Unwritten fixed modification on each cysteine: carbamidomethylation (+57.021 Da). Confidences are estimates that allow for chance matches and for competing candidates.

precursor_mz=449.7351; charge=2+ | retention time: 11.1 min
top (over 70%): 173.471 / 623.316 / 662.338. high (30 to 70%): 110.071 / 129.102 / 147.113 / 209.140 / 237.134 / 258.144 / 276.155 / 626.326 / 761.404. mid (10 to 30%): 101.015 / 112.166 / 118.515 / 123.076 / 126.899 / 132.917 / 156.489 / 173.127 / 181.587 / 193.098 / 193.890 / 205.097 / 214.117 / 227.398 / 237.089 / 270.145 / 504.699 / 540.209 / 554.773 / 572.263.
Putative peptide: HVASLDEK (0.95)
Elemental formula: C38H63N11O14 | Explained intensity: 56% | Bonds covered: 4 of 7 | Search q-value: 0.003 | Protein: 14-3-3 family protein Rad25 (rad25, B6K0L9) | Taxon: Schizosaccharomyces japonicus | Neutral mass: 897.456 Da | Stretches of unproven order: A3-D6
Assignments: 110.071 -> imm(H), 129.102 -> y1-H2O, 147.113 -> y1, 209.140 -> a2, 237.134 -> b2, 258.144 -> y2-H2O, 276.155 -> y2, 623.316 -> b6, 662.338 -> y6, 761.404 -> y7

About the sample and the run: The sample material stems from Schizosaccharomyces japonicus. Sample details: material: vegetative cells; genotype: Pab2-TurboID fusion; treatment: bait: Pab2-TurboID proximity labeling; extract: streptavidin enrichment of biotinylated proteins. The proteins underwent trypsin digestion. Run on Orbitrap Fusion, fragmented with HCD.